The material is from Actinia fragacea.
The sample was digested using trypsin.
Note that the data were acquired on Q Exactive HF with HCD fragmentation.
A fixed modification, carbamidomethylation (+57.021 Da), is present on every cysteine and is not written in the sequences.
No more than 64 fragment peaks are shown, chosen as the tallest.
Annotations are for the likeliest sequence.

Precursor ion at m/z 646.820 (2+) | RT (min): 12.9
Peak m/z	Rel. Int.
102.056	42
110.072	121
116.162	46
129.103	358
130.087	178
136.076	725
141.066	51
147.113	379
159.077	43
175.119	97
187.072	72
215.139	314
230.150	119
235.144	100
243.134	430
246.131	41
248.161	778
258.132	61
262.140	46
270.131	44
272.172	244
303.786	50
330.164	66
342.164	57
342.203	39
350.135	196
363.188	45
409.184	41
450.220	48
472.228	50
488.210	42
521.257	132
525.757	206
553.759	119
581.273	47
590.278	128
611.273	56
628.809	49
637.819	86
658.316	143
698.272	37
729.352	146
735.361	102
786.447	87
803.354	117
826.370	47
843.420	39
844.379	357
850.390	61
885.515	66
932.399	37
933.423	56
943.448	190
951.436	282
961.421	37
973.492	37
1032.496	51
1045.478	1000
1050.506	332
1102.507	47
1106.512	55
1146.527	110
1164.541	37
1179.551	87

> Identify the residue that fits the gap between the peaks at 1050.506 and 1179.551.
Spacing 129.045 -> glutamate (E), residue mass 129.043.

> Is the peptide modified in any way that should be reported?
No reportable modification.

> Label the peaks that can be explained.
102.056: imm. E, 129.103: y1-18, 130.087: y1-17, 147.113: y1, 215.139: a2, 230.150: y2-18, 243.134: b2, 248.161: y2, 330.164: int EVT, 342.203: b3, 363.188: y3, 450.220: y4, 488.210: int DRES, 525.757: y9^2+, 581.273: y10-18^2+, 590.278: y10^2+, 637.819: precursor-18^2+, 735.361: y6, 843.420: b7, 850.390: y7, 933.423: y8-18, 951.436: y8, 1032.496: y9-18, 1045.478: b9, 1050.506: y9, 1146.527: b10, 1179.551: y10

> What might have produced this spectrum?
LEVTDRESDTK - almost certain, 99%

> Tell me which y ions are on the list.
y1, y2, y3, y4, y6, y7, y8, y9 and y10.